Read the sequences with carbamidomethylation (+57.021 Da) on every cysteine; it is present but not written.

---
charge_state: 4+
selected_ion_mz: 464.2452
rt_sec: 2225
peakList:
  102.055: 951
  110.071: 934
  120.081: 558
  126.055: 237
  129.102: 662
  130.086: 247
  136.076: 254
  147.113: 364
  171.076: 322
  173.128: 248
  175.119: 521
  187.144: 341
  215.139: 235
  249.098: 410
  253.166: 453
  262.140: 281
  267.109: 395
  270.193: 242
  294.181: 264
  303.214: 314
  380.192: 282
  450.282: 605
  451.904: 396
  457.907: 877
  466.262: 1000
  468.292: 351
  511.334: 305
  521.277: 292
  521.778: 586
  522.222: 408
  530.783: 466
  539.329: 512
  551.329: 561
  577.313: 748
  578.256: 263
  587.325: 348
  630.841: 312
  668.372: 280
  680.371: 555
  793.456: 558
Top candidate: LRPTAEETLEHPWFK
ID confidence: 0.99
Modified residues: none
Monoisotopic mass: 1852.9472 Da
Intensity explained: 46%
Cleavages seen: 7 of 14
Protein match: Striated muscle preferentially expressed protein kinase (SPEG, Q15772)
Organism: Homo sapiens
Residues whose order the peaks leave open: L1-R2, P3-T4, E7-H11, P12-W13
Matched peaks:
E immonium: 102.055
H immonium: 110.071
F immonium: 120.081
y1-H2O: 129.102
y1-NH3: 130.086
y1: 147.113
b3-H2O++: 175.119
b2-NH3: 253.166
b2: 270.193
y2: 294.181
int(LEH): 380.192
b4-H2O: 450.282
b4: 468.292
a5: 511.334
b5: 539.329
y4: 577.313
b6: 668.372

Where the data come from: This sample is of Homo sapiens origin. The sample: material: right atrium biopsy; clinical group: mitral valve regurgitation; fraction: 9. Proteins were cut into peptides with trypsin. Recorded with HCD fragmentation (instrument: Q Exactive).